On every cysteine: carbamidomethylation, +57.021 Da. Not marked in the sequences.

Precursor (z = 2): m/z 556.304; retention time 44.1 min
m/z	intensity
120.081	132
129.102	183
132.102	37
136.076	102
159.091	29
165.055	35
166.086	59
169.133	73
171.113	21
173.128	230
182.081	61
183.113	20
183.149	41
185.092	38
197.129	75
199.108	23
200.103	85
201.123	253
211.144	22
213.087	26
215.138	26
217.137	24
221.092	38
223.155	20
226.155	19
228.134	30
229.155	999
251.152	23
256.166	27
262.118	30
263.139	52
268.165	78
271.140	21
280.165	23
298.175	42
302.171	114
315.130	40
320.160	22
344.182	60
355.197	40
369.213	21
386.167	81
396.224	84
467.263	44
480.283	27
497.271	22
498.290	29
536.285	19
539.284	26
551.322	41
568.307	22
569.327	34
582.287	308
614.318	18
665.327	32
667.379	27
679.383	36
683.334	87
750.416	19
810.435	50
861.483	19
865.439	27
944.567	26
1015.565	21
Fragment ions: 132.102 is y1 +L | 229.155 is y2 +P | 344.182 is y3 +D | 614.318 is y6 +AQA | 810.435 is y8 +PV | 201.123 is b2 +SL | 302.171 is b3 +T | 498.290 is b5 +PV | 569.327 is b6 +A | 211.144 is y2-H2O | 183.113 is b2-H2O | 480.283 is b5-H2O | 551.322 is b6-H2O | 679.383 is b7-H2O | 750.416 is b8-H2O | 865.439 is b9-H2O | 173.128 is a2 | 169.133 is int. PV-CO | 171.113 is int. VA | 185.092 is int. DP-CO | 197.129 is int. PV | 199.108 is int. TP | 200.103 is int. AQ | 213.087 is int. DP | 215.138 is int. LT | 268.165 is int. PVA | 271.140 is int. AQA | 280.165 is int. TPV-H2O | 298.175 is int. TPV | 315.130 is int. QAD | 369.213 is int. TPVA | 386.167 is int. AQAD | 396.224 is int. PVAQ | 467.263 is int. PVAQA | 582.287 is int. PVAQAD
Matches: {"SLTPVAQADPL": "almost certain"}
Formula: C49H82N12O17
Share of listed intensity explained: 71%
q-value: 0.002
Observed mass: 1110.593 Da

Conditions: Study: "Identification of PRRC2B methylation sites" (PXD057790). The sample originates from Homo sapiens. Sample conditions: strain: HEK 293T; extract: chymotrypsin digest. The proteins underwent chymotrypsin digestion. MS/MS on Q Exactive, fragmentation by HCD.